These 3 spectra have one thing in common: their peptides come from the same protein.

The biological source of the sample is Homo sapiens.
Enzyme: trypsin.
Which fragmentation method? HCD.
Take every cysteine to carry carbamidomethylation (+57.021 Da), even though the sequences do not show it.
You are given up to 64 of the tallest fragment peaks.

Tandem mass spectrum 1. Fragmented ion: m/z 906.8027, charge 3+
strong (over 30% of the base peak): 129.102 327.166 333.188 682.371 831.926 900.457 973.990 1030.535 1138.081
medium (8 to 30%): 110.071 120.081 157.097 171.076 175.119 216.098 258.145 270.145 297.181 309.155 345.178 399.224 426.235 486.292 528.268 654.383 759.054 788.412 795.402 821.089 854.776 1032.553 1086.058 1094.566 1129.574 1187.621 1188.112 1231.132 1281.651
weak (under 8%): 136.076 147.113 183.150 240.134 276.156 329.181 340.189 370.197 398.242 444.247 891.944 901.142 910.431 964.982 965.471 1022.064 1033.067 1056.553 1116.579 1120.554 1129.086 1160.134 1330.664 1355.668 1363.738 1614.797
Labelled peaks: 175.119 y1, 333.188 y3, 795.402 y7, 910.431 y8, 1363.738 y12, 682.371 y12(2+), 788.412 y14(2+), 831.926 y15(2+), 900.457 y16(2+), 973.990 y17(2+), 1030.535 y18(2+), 1094.566 y19(2+), 1138.081 y20(2+), 1187.621 y21(2+), 1231.132 y22(2+), 821.089 y22(3+), 1281.651 y23(2+), 854.776 y23(3+), 157.097 b2, 258.145 b3, 345.178 b4, 444.247 b5, 1056.553 b10, 1355.668 b13, 216.098 y4-NH3(2+), 891.944 y16-NH3(2+), 964.982 y17-H2O(2+), 965.471 y17-NH3(2+), 1086.058 y19-NH3(2+), 1129.086 y20-H2O(2+), 1129.574 y20-NH3(2+), 240.134 b3-H2O, 327.166 b4-H2O, 426.235 b5-H2O, 129.102 a2, 329.181 int. SQI, 110.071 imm. H, 120.081 imm. F
Possible identities:
  GVTSVSQIFHSPDLAIRDTFVN[Deamidated]ASR 0.98

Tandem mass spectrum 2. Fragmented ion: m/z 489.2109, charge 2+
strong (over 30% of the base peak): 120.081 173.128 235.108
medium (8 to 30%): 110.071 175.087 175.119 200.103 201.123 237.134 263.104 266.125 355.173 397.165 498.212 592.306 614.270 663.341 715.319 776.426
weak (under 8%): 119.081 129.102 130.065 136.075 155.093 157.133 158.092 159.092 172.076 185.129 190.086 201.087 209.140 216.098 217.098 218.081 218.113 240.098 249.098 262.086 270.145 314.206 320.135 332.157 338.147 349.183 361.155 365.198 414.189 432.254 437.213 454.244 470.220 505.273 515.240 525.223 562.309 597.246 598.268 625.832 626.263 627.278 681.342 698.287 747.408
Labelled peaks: 218.113 y2, 355.173 y3, 454.244 y4, 614.270 y5, 715.319 y6, 263.104 b2, 200.103 y2-H2O, 201.087 y2-NH3, 338.147 y3-NH3, 437.213 y4-NH3, 597.246 y5-NH3, 698.287 y6-NH3, 235.108 a2, 209.140 int. VH-CO, 237.134 int. VH, 262.086 int. TC, 266.125 int. HQ, 361.155 int. TCV, 397.165 int. CVH, 498.212 int. TCVH, 525.223 int. CVHQ, 110.071 imm. H, 120.081 imm. F
Possible identities:
  DFTCVHQA 0.99

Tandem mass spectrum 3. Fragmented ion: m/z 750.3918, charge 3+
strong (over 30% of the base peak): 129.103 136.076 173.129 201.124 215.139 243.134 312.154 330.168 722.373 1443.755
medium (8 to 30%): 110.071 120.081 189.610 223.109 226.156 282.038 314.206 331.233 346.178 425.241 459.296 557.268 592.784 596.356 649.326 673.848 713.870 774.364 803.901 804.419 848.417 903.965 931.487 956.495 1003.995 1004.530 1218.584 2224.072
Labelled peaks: 331.233 y3, 459.296 y4, 596.356 y5, 956.495 y8, 1218.584 y10, 673.848 y11(2+), 1443.755 y12, 722.373 y12(2+), 803.901 y13(2+), 903.965 y15(2+), 243.134 b2, 330.168 b3, 129.103 y1-H2O, 314.206 y3-NH3, 713.870 y12-NH3(2+), 312.154 b3-H2O, 425.241 b4-H2O, 215.139 a2, 173.129 int. SI-CO, 201.124 int. SI, 226.156 int. PK, 110.071 imm. H, 120.081 imm. F, 136.076 imm. Y
Possible identities:
  LESILSYPKDFTCVHQALK 0.99

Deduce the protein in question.
Plasma protease C1 inhibitor (SERPING1, P05155).

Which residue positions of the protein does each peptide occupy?
LESILSYPKDFTCVHQALK (193-211), DFTCVHQA (202-209), GVTSVSQIFHSPDLAIRDTFVNASR (217-241).

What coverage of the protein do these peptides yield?
44 of 500 residues, which is 9%.